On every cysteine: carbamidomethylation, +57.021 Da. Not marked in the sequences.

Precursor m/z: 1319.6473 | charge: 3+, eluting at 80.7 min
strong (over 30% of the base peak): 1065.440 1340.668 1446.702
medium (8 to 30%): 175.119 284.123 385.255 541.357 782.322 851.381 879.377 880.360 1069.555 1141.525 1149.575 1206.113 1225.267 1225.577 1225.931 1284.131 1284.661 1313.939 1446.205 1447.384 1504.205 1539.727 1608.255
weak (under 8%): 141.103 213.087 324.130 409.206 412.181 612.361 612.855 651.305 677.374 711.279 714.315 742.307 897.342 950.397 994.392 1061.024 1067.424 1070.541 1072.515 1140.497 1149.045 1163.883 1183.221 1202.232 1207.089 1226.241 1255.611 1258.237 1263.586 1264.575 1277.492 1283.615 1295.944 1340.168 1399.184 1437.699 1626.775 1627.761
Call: APDAGGCLHADPDLGVLCPTGCQLQEALLQ[+0.9840]QERPIR
Confidence in the match: tentative, 40%
Other contenders: APDAGGCLHADPDLGVLCPTGCQLQEALLQQ[+0.9840]ERPIR, doubtful, 35%; APDAGGCLHADPDLGVLCPTGCQLQ[+0.9840]EALLQQERPIR, doubtful, 10%; APDAGGCLHADPDLGVLCPTGCQ[+0.9840]LQEALLQQERPIR, doubtful, 10%
From protein: Fibrinogen beta chain (FGB, P02675)
Position in protein: 89-124
Neutral mass: 3955.920 Da
Marked peaks under the best match: 1065.440 -> b11 | 1069.555 -> y18(2+) | 879.377 -> b9 | 1206.113 -> y20(2+) | 851.381 -> a9 | 284.123 -> b3 | 175.119 -> y1 | 1149.575 -> y19(2+) | 541.357 -> y4 | 1225.267 -> y33(3+) | 385.255 -> y3 | 612.855 -> y10(2+) | 742.307 -> b8 | 324.130 -> internal HAD | 412.181 -> b5 | 141.103 -> a2 | 1061.024 -> y18-NH3(2+) | 677.374 -> y11(2+)

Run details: The sample analysed here came from Homo sapiens. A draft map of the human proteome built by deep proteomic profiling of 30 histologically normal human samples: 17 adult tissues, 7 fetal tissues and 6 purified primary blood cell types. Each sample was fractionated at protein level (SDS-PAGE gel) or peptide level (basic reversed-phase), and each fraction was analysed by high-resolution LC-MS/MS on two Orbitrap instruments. Conditions of this sample: clinical group: histologically normal; time: fetal; material: placenta; extract: basic reversed-phase peptide fractionation; method: basic reversed-phase fractionation, LTQ Orbitrap Elite; fraction: 19. Cleavage enzyme: trypsin. Tandem mass spectra were obtained by HCD.